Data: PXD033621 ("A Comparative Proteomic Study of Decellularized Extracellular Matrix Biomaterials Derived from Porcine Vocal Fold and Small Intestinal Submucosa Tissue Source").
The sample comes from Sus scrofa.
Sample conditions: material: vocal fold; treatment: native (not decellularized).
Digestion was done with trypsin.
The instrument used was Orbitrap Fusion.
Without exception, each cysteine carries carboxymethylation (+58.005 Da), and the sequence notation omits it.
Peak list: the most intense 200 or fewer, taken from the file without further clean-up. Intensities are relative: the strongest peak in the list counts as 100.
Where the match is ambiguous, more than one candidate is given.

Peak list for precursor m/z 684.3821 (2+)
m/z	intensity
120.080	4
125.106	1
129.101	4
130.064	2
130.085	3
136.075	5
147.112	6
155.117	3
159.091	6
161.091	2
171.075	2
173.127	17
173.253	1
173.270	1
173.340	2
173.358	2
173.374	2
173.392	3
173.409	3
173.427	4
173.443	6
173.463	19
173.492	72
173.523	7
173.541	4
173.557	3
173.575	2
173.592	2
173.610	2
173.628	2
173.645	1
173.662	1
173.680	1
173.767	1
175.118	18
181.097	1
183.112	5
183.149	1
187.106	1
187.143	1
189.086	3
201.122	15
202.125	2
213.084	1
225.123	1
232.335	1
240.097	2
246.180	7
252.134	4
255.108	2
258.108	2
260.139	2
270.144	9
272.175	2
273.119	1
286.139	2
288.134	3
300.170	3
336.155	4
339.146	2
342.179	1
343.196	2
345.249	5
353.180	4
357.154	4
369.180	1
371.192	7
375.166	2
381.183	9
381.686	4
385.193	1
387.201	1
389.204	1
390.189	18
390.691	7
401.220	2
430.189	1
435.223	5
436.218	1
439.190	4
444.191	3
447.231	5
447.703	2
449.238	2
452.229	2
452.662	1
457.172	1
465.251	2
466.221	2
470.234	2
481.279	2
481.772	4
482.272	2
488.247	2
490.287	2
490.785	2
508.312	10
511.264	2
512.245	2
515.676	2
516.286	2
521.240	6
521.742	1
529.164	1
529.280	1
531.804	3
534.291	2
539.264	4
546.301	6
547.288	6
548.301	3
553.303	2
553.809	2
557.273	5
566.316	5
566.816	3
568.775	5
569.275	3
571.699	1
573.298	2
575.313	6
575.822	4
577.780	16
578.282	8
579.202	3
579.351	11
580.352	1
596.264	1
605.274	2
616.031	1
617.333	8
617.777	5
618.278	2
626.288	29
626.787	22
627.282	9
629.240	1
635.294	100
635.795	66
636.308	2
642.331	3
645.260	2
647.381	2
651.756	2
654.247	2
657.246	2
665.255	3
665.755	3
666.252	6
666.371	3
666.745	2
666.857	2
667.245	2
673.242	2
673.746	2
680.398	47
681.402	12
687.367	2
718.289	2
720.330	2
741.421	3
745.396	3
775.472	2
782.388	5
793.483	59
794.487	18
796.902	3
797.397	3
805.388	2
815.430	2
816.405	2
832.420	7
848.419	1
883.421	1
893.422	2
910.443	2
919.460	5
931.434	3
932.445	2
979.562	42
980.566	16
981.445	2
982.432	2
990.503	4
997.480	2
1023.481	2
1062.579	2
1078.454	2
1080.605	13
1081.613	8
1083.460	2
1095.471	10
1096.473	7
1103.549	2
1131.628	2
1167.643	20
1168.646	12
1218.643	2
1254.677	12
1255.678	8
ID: LSSTWLTAYVVK
Assignment confidence: confident, 99%
Modifications: none
Formula: C65H102N14O18
Precursor error: -0.0 ppm
Share of listed intensity explained: 36%
Bonds covered: 11 of 11
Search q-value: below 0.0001
Neutral mass: 1366.750 Da
Residues whose order the peaks leave open: none
Peaks accounted for:
129.101	y1-H2O
130.085	y1-NH3
136.075	imm(Y)
147.112	y1
159.091	imm(W)
173.127	a2
183.112	b2-H2O
201.122	b2
202.125	b2+i
246.180	y2
270.144	b3-H2O
336.155	int. TAY
345.249	y3
357.154	int. STW-H2O
371.192	b4-H2O
375.166	int. STW
389.204	b4
401.220	int. TWL
435.223	int. TAYV
449.238	int. LTAY
481.279	y8-H2O^2
481.772	y8-NH3^2
482.272	y8-NH3^2+i
488.247	int. STWL
490.287	y8^2
490.785	y8^2+i
508.312	y4
531.804	y9-H2O^2
557.273	b5-H2O
575.313	y10-H2O^2
579.351	y5
580.352	y5+i
680.398	y6
681.402	y6+i
775.472	y7-H2O
793.483	y7
794.487	y7+i
979.562	y8
980.566	y8+i
1080.605	y9
1081.613	y9+i
1167.643	y10
1168.646	y10+i
1254.677	y11
1255.678	y11+i